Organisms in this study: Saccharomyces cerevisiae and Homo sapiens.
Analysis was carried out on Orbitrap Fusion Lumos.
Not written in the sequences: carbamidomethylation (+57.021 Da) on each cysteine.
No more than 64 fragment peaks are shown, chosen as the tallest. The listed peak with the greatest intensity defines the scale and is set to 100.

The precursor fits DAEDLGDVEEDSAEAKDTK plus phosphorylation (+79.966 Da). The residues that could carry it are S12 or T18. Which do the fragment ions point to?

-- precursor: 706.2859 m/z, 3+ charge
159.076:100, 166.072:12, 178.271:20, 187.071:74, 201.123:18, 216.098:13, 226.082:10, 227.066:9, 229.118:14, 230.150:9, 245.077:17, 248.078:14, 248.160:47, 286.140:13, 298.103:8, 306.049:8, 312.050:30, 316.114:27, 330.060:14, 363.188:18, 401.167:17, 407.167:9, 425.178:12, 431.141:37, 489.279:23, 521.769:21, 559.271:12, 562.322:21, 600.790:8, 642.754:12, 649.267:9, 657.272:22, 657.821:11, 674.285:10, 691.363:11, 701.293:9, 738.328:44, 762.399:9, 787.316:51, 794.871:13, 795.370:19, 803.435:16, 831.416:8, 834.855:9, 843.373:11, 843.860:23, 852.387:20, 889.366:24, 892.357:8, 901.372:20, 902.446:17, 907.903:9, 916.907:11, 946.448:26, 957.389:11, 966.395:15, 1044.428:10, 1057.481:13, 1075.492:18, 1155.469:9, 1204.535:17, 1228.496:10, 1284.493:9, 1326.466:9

y2 at 248.160, y3 at 363.188 and y5 at 562.322 can be matched with the modification on S12, but not with it on T18. The answer is S12, corresponding to DAEDLGDVEEDS[Phospho]AEAKDTK.

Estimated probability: 99%
Fragment ions:
248.16 y2
363.19 y3
562.32 y5
691.36 y6
762.40 y7
1044.43 y9
701.29 y12^2
787.32 y14^2
843.86 y15^2
901.37 y16^2
187.07 b2
316.11 b3
431.14 b4
230.15 y2-H2O
831.42 y8-H3PO4
946.45 y9-H3PO4
1075.49 y10-H3PO4
1204.54 y11-H3PO4
1284.49 y11-H2O
642.75 y11-H2O^2
738.33 y14-H3PO4^2
794.87 y15-H3PO4^2
834.86 y15-H2O^2
852.39 y16-H3PO4^2
916.91 y17-H3PO4^2
957.39 y17-NH3^2
298.10 b3-H2O
159.08 a2
201.12 int(DL-CO)
227.07 int(ED-H2O)
229.12 int(DL)
245.08 int(ED)
286.14 int(DLG)
401.17 int(DLGD)
795.37 y15-H3PO4^2 M+1